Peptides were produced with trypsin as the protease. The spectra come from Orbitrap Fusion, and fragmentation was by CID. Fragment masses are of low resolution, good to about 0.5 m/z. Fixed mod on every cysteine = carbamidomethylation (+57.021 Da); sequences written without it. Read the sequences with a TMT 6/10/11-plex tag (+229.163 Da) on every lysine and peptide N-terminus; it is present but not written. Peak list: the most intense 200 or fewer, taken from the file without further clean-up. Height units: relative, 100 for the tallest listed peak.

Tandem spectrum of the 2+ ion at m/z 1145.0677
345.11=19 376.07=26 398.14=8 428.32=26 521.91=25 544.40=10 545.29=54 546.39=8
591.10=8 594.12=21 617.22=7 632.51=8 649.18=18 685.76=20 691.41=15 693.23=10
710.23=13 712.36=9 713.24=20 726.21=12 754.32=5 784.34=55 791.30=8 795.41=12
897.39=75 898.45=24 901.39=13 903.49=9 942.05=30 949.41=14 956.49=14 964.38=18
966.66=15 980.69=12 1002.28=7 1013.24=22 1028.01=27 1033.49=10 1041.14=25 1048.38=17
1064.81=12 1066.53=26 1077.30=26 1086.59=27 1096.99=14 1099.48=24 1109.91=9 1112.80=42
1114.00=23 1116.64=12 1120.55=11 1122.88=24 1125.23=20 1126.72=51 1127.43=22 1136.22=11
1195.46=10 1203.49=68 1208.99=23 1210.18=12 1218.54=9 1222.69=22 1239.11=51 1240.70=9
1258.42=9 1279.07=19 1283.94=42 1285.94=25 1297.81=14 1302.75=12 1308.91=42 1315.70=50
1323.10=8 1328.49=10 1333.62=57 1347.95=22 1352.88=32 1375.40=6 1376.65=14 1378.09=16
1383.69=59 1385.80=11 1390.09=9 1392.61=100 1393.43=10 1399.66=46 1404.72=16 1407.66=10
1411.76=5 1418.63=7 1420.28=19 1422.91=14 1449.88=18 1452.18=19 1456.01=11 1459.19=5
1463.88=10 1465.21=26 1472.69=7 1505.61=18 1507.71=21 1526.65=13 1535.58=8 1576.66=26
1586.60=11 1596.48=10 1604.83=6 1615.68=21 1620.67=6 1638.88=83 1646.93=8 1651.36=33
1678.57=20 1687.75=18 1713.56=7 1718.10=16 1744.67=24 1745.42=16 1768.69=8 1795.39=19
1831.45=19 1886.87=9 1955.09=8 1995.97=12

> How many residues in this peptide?
The peptide has 18 residues.

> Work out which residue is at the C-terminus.
Arginine (R)

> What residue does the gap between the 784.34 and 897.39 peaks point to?
The gap is 113.05, which matches leucine or isoleucine (L/I), residue mass 113.08.

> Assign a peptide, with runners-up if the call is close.
- DISPAALPGEELLCCVCR [near certain]

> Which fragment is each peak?
345.11 (b1); 545.29 (b3); 546.39 (b3 isotope); 594.12 (y4); 713.24 (b5); 754.32 (y5); 784.34 (b6); 897.39 (b7); 898.45 (b7 isotope); 1033.49 (b9-H2O); 1136.22 (prec-H2O++); 1375.40 (y11-NH3); 1392.61 (y11); 1393.43 (y11 isotope); 1404.72 (b12-H2O); 1505.61 (y12); 1576.66 (y13); 1744.67 (y15)

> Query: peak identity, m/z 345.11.
m/z 345.11, ion b1, the first residue (D), charge 1+.

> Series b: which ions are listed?
b1, b3, b5, b6 and b7.

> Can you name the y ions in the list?
y4, y5, y11, y12, y13 and y15.